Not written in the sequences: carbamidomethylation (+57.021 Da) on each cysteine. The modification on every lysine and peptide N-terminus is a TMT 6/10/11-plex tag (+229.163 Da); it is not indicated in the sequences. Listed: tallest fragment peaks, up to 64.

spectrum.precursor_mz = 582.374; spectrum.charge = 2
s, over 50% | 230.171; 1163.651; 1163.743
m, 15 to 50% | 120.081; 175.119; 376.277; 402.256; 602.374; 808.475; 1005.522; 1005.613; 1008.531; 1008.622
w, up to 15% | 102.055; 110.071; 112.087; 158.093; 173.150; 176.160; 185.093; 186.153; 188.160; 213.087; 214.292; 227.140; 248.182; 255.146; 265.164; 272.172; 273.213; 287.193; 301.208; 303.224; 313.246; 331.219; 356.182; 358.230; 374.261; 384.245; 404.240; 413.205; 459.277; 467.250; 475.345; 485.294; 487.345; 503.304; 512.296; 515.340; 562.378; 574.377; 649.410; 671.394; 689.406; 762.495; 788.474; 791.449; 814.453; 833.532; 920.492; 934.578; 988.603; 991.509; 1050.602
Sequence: TALSSVK
Probability: 99%
Modified residues: only the fixed ones
Backbone bonds with an ion: 6 of 6
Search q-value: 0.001
Protein: Cytoskeleton-associated protein 2 (CKAP2, Q8WWK9)
Observed mass: 1162.733 Da
Order not fixed by the main ion series: none
Marked peaks:
whole tag: 230.171
a1: 303.224
b1: 331.219
a2: 374.261
y1: 376.277
b2-H2O: 384.245
b2: 402.256
y2: 475.345
a3: 487.345
b3: 515.340
y3: 562.378
a4: 574.377
b4: 602.374
y4: 649.410
b5-H2O: 671.394
b5: 689.406
y5: 762.495
b6: 788.474
y6: 833.532
p: 1163.743

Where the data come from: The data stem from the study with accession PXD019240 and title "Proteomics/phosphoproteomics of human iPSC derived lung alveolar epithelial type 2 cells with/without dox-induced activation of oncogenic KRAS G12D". The sample was obtained from Homo sapiens. Tryptic digestion, TMT 10-plex labelling of eight samples, pooling, basic reversed-phase HPLC into 12 fractions; each fraction analysed directly for proteome and after phosphopeptide enrichment; HCD on Q Exactive HF-X; MaxQuant/Andromeda peak lists. Enzymatic digestion was performed using trypsin. MS instrument: Q Exactive HF-X. Peaks come from MaxQuant's processed lists, in which most multiply charged fragments are given as 1+.